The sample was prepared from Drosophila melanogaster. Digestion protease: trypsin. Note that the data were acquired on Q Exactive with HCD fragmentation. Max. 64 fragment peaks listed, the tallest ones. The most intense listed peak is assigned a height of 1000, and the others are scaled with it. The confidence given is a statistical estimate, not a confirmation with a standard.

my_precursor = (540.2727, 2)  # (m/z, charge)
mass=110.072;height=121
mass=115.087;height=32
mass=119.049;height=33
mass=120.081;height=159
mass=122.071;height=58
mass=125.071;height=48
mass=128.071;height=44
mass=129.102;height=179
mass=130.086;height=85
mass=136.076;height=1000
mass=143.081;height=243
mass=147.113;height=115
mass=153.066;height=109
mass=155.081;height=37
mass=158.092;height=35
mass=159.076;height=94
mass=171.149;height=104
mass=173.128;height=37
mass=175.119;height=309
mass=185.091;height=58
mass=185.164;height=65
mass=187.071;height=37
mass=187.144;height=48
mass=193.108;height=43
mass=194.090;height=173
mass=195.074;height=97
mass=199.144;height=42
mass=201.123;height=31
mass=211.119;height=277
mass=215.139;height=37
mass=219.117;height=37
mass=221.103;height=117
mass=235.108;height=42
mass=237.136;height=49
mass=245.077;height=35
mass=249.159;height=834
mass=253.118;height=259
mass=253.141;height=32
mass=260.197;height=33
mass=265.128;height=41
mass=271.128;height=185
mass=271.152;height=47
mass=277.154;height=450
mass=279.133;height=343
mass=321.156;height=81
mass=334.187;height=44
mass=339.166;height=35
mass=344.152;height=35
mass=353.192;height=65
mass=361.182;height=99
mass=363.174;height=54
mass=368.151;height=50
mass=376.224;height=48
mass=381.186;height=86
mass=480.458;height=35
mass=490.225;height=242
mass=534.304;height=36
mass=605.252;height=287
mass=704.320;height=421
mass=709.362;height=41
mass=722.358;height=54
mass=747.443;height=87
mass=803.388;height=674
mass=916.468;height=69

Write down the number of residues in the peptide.
It has 9 residues.

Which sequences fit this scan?
YLVVDEADR (0.99)

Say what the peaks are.
immonium Y at 136.076; y1-NH3+ at 158.092; int. AD-CO at 159.076; int. VV-CO at 171.149; y1+ at 175.119; int. AD at 187.071; int. VV at 199.144; int. DE at 245.077; a2+ at 249.159; b2+ at 277.154; y3-NH3+ at 344.152; y3+ at 361.182; b3+ at 376.224; y4+ at 490.225; y5+ at 605.252; y6+ at 704.320; y7+ at 803.388; y8+ at 916.468

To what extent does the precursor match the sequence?
The theoretical m/z is 540.2720, which gives an error of +1.3 ppm.